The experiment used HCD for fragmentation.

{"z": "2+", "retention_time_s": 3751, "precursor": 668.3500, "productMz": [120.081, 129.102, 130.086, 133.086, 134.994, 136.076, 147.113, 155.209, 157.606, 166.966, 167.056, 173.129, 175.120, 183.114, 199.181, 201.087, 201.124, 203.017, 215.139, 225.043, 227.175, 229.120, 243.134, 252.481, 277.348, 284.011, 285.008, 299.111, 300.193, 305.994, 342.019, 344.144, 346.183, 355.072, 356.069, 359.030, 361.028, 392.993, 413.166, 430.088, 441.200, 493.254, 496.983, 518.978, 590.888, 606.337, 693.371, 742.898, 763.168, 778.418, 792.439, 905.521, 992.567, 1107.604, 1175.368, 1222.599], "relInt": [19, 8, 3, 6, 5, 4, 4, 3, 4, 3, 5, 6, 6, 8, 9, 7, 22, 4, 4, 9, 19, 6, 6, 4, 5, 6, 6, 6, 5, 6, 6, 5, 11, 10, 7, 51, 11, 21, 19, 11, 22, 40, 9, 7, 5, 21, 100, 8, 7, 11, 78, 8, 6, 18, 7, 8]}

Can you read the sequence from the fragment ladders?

The neutral mass is 1334.685 Da for the 2+ precursor at m/z 668.3500.

y fragments, read from the C-terminus, starting with one water and one proton (19.018):
y1 175.120: +156.102 = R
y3 346.183: +171.063 = a gap consistent with G + N
y4 493.254: +147.071 = F
y5 606.337: +113.083 = L/I
y6 693.371: +87.034 = S
y7 792.439: +99.068 = V
y8 905.521: +113.082 = L/I
y9 992.567: +87.046 = S
Whole peptide (MH+) minus the last y ion: 343.13 = a gap of unknown composition

b ladder (N-terminus first), start = proton (1.007):
b2 229.120: +228.113 = a gap consistent with D + L/I, or E + V, or M + P
b3 344.144: +115.024 = D

The steps fix <228.113>DSLVSLF<171.063>R, where a mass stands for residues that they leave open. Read L as L or I.

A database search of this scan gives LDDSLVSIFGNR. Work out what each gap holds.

228.113: LD, 228.111 by calculation
171.063: GN, 171.064 by calculation
Calculated mass 1334.683 Da; observed 1334.685 Da.

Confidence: very strong
Interpreted peaks: 693.371 y6; 792.439 y7; 493.254 y4; 201.124 a2; 606.337 y5; 120.081 imm(F); 413.166 b4-18; 346.183 y3; 1222.599 y11; 905.521 y8; 175.120 y1; 992.567 y9; 229.120 b2; 344.144 b3; 300.193 int(SLV)